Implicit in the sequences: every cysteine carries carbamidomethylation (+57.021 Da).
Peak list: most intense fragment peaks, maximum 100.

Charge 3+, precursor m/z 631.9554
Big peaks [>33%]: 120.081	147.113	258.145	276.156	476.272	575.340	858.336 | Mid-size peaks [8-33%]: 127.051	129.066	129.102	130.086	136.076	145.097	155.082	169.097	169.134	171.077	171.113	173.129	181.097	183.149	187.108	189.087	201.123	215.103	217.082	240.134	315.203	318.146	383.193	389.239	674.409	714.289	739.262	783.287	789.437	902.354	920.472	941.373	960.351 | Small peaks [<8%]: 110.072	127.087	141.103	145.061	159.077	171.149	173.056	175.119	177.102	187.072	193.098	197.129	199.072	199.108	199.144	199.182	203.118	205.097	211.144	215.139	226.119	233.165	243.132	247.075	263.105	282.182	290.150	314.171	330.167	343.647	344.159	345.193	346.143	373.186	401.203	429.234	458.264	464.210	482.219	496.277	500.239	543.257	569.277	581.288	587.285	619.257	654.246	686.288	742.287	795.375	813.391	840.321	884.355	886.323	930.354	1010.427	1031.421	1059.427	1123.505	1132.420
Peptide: TDPTYPAGFMDVVSIEK + an aluminium ion in place of three protons (+23.958 Da) (site open)
Chance of being right: 0.90
Explained peaks:
mz,ion
120.081,Imm-F
476.272,y4
258.145,y2-H2O
575.340,y5
147.113,y1
276.156,y2
129.102,y1-H2O
136.076,Imm-Y
189.087,a2
130.086,y1-NH3
217.082,b2
129.066,int AG
674.409,y6
181.097,int PT-H2O
187.108,int VS
389.239,y3
201.123,int SI
173.129,int SI-CO
171.113,int PT-CO
169.097,int PA
199.108,int PT
813.391,y7
141.103,int PA-CO
226.119,int PAG
177.102,int GF-CO
215.139,int IE-CO
458.264,y4-H2O
464.210,y8-NH3++
373.186,int PAGF
243.132,int IE
795.375,y7-H2O
171.149,int VV-CO
205.097,int GF
587.285,int PTYPAG
199.144,int VV
330.167,int SIE
199.072,b2-H2O
429.234,int VSIE

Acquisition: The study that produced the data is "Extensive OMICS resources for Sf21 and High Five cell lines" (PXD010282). Species listed for the study: Spodoptera frugiperda and Trichoplusia ni. The sample: strain: Sf21; material: cells; extract: tryptic peptides, high pH reversed-phase prefractionated; method: MaxQuant Andromeda peak list, HCD FTMS. Cleavage enzyme: trypsin. Peaks come from MaxQuant's processed lists, in which most multiply charged fragments are given as 1+.